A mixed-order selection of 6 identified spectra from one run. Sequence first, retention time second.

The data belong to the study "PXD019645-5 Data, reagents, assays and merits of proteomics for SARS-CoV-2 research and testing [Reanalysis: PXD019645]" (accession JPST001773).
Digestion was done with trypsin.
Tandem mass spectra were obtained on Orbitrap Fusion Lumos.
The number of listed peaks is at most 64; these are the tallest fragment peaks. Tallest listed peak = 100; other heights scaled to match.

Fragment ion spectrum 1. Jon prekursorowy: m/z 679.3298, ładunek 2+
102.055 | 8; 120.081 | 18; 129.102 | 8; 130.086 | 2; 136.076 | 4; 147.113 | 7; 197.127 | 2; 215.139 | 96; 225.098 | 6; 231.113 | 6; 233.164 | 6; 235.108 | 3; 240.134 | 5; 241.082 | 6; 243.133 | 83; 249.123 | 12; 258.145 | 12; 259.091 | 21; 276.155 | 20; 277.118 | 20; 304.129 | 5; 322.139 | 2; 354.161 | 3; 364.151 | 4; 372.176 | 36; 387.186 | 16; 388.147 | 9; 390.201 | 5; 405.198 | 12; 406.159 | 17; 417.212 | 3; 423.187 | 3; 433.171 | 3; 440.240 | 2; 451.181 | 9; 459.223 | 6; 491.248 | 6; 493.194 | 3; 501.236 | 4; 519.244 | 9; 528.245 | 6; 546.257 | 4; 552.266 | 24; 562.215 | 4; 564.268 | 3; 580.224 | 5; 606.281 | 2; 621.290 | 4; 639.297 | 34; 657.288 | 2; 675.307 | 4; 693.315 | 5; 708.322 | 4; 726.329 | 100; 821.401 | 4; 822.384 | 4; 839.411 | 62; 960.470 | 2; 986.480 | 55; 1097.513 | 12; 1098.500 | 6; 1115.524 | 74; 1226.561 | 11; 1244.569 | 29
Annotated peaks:
* 147.11 = y1
* 276.16 = y2
* 405.20 = y3
* 552.27 = y4
* 639.30 = y5
* 726.33 = y6
* 839.41 = y7
* 986.48 = y8
* 1115.52 = y9
* 1244.57 = y10
* 243.13 = b2
* 372.18 = b3
* 519.24 = b4
* 129.10 = y1-H2O
* 130.09 = y1-NH3
* 258.15 = y2-H2O
* 387.19 = y3-H2O
* 621.29 = y5-H2O
* 708.32 = y6-H2O
* 821.40 = y7-H2O
* 822.38 = y7-NH3
* 1097.51 = y9-H2O
* 1098.50 = y9-NH3
* 1226.56 = y10-H2O
* 354.16 = b3-H2O
* 501.24 = b4-H2O
* 215.14 = a2
* 491.25 = a4
* 235.11 = internal-SF
* 241.08 = internal-EE-H2O
* 249.12 = internal-EF-CO
* 259.09 = internal-EE
* 277.12 = internal-EF
* 304.13 = internal-SSF-H2O
* 322.14 = internal-SSF
* 364.15 = internal-SFE
* 388.15 = internal-EEF-H2O
* 390.20 = internal-EFL
* 406.16 = internal-EEF
* 451.18 = internal-SSFE
* 493.19 = internal-SFEE
* 102.06 = imm(E)
* 120.08 = imm(F)
Sequence: IEEFLSSFEEK [0.99]
Eluted at 12.0 min

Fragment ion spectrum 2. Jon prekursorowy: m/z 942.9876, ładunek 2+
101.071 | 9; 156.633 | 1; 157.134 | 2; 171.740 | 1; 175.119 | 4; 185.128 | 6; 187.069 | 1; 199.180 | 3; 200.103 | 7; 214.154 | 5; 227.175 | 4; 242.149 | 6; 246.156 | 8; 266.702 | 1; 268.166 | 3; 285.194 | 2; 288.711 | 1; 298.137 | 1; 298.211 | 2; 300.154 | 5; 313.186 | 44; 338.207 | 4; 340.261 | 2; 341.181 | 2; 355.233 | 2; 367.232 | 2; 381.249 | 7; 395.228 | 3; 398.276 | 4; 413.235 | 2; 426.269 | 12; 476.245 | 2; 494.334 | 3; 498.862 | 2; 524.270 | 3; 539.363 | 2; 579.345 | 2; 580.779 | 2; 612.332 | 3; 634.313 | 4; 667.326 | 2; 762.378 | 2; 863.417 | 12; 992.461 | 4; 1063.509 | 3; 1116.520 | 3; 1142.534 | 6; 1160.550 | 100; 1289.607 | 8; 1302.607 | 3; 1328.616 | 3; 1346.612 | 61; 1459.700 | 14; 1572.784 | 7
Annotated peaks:
* 175.12 = y1
* 246.16 = y2
* 476.25 = y4
* 634.31 = y6
* 762.38 = y7
* 863.42 = y8
* 992.46 = y9
* 1063.51 = y10
* 1160.55 = y11
* 580.78 = y11++
* 1289.61 = y12
* 1346.61 = y13
* 1459.70 = y14
* 1572.78 = y15
* 185.13 = b2
* 313.19 = b3
* 426.27 = b4
* 1142.53 = y11-H2O
* 1328.62 = y13-H2O
* 579.35 = b6-NH3
* 157.13 = a2
* 285.19 = a3
* 398.28 = a4
* 199.18 = internal-LL-CO
* 200.10 = internal-AQ
* 214.15 = internal-QL-CO
* 227.18 = internal-LL
* 242.15 = internal-QL
* 298.14 = internal-EPA
* 300.15 = internal-LGE
* 355.23 = internal-QLL
* 101.07 = imm(Q)
Sequence: LAQLLGEPAETQGTTEAR [0.99]
Eluted at 9.5 min

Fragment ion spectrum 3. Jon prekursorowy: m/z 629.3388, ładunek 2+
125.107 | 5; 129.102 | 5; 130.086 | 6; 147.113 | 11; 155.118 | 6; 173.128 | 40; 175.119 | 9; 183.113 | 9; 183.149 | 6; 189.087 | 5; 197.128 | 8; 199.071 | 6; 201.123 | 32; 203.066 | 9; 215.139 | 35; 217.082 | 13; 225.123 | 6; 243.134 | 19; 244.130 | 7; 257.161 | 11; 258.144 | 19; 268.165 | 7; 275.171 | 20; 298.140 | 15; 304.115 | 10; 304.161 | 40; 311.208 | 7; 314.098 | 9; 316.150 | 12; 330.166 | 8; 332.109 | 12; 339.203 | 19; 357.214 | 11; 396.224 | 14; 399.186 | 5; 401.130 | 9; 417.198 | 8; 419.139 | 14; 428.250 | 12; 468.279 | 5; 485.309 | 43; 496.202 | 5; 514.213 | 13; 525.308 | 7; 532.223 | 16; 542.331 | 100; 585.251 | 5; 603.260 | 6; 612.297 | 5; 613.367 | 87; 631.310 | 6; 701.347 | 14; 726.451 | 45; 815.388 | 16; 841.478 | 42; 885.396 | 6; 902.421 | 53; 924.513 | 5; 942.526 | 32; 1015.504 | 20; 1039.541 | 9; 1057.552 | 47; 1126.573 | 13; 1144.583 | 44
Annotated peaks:
* 147.11 = y1
* 275.17 = y2
* 485.31 = y4
* 542.33 = y5
* 613.37 = y6
* 726.45 = y7
* 841.48 = y8
* 942.53 = y9
* 1057.55 = y10
* 1144.58 = y11
* 201.12 = b2
* 316.15 = b3
* 417.20 = b4
* 532.22 = b5
* 129.10 = y1-H2O
* 130.09 = y1-NH3
* 257.16 = y2-H2O
* 258.14 = y2-NH3
* 468.28 = y4-NH3
* 525.31 = y5-NH3
* 924.51 = y9-H2O
* 1039.54 = y10-H2O
* 1126.57 = y11-H2O
* 183.11 = b2-H2O
* 298.14 = b3-H2O
* 399.19 = b4-H2O
* 514.21 = b5-H2O
* 173.13 = a2
* 189.09 = internal-DT-CO
* 199.07 = internal-DT-H2O
* 203.07 = internal-SD
* 217.08 = internal-DT
* 268.17 = internal-GPL
* 304.12 = internal-SDT
* 314.10 = internal-DTD-H2O
* 330.17 = internal-TDL
* 332.11 = internal-DTD
* 339.20 = internal-PLQ
* 396.22 = internal-GPLQ
* 419.14 = internal-SDTD
Sequence: LSDTDLAGPLQK [0.99]
Eluted at 9.2 min

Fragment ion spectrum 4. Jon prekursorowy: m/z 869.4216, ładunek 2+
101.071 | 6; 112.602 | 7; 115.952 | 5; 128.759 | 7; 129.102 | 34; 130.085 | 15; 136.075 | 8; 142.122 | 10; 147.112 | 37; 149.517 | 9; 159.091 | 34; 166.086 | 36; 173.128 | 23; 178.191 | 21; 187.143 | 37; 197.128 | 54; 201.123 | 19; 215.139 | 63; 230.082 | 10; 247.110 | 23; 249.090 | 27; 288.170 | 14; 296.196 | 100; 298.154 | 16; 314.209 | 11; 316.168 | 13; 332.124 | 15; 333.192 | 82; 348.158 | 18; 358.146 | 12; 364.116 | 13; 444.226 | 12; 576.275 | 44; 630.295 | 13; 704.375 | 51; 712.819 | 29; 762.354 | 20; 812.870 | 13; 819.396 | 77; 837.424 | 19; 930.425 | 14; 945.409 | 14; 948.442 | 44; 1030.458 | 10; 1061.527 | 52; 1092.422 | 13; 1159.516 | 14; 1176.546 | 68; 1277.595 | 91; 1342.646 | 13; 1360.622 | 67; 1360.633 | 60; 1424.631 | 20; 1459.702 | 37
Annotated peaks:
* 147.11 = y1
* 333.19 = y2
* 576.28 = y4
* 704.38 = y5
* 819.40 = y6
* 948.44 = y7
* 1061.53 = y8
* 1176.55 = y9
* 1277.60 = y10
* 1424.63 = y11
* 712.82 = y11++
* 762.35 = y12++
* 812.87 = y13++
* 215.14 = b2
* 314.21 = b3
* 129.10 = y1-H2O
* 130.09 = y1-NH3
* 316.17 = y2-NH3
* 444.23 = y3-H2O
* 930.43 = y7-H2O
* 1159.52 = y9-NH3
* 1360.63 = y11-CH4SO
* 1459.70 = y12-CH4SO
* 197.13 = b2-H2O
* 296.20 = b3-H2O
* 630.30 = b11-NH3++
* 187.14 = a2
* 837.42 = precursor-CH4SO++
* 173.13 = internal-TV-CO
* 201.12 = internal-TV
* 247.11 = internal-VM(+15.99)
* 249.09 = internal-M(+15.99)T
* 348.16 = internal-TVM(+15.99)
* 364.12 = internal-M(+15.99)TD
* 159.09 = imm(W)
Sequence: LTVM(+15.99)TDLEDKNEWK [0.99]
Eluted at 8.5 min

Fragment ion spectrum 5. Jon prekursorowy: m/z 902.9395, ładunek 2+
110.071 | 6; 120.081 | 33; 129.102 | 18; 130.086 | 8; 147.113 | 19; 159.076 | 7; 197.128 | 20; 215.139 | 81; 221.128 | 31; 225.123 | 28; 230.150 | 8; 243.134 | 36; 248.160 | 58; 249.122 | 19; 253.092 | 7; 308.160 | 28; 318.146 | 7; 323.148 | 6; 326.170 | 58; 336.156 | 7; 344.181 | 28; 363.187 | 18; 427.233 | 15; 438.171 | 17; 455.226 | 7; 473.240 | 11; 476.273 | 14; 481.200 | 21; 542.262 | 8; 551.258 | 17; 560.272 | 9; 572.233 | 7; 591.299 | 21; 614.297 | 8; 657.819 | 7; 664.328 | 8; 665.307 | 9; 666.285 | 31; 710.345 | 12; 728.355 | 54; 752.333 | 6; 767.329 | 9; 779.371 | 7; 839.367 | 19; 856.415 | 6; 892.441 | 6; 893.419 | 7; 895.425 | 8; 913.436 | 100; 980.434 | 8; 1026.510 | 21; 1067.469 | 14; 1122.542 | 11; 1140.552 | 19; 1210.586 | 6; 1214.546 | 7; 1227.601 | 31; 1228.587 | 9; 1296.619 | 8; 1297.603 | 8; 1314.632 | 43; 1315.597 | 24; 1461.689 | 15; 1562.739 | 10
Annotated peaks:
* 147.11 = y1
* 248.16 = y2
* 363.19 = y3
* 476.27 = y4
* 591.30 = y5
* 728.36 = y6
* 856.42 = y7
* 913.44 = y8
* 1026.51 = y9
* 1140.55 = y10
* 1227.60 = y11
* 614.30 = y11++
* 1314.63 = y12
* 657.82 = y12++
* 1461.69 = y13
* 1562.74 = y14
* 243.13 = b2
* 344.18 = b3
* 665.31 = b6
* 892.44 = b8
* 129.10 = y1-H2O
* 130.09 = y1-NH3
* 230.15 = y2-H2O
* 710.35 = y6-H2O
* 895.43 = y8-H2O
* 1122.54 = y10-H2O
* 1210.59 = y11-NH3
* 1296.62 = y12-H2O
* 1297.60 = y12-NH3
* 225.12 = b2-H2O
* 326.17 = b3-H2O
* 473.24 = b4-H2O
* 560.27 = b5-H2O
* 215.14 = a2
* 221.13 = internal-TF-CO
* 249.12 = internal-TF
* 253.09 = internal-HD
* 318.15 = internal-TFS-H2O
* 323.15 = internal-GQH
* 336.16 = internal-TFS
* 438.17 = internal-GQHD
* 481.20 = internal-HDLD
* 110.07 = imm(H)
* 120.08 = imm(F)
Sequence: ELTFSSNIGQHDLDTK [0.99]
Eluted at 9.0 min

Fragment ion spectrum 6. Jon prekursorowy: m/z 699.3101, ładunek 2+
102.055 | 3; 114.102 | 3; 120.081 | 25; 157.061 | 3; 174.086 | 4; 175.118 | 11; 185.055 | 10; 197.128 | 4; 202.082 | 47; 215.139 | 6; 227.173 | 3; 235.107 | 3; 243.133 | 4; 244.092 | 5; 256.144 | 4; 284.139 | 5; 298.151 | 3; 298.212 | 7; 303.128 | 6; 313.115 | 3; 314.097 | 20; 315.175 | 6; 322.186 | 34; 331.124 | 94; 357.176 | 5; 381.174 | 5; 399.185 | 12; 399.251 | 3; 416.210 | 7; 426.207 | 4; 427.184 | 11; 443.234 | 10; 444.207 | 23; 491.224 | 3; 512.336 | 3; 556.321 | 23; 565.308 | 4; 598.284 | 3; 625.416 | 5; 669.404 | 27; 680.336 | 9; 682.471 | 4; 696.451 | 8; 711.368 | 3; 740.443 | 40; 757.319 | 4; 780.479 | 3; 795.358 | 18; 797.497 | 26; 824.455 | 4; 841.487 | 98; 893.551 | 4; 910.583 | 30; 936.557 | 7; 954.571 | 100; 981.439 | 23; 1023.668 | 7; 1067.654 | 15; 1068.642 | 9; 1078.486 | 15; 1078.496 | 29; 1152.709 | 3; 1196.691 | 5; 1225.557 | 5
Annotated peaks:
* 175.12 = y1
* 322.19 = y2
* 565.31 = y4
* 680.34 = y5
* 795.36 = y6
* 981.44 = y7
* 491.22 = y7++
* 1078.50 = y8
* 1225.56 = y9
* 120.08 = imm(F)
Sequence: GDFPWDDKDFR [0.99]
Eluted at 10.7 min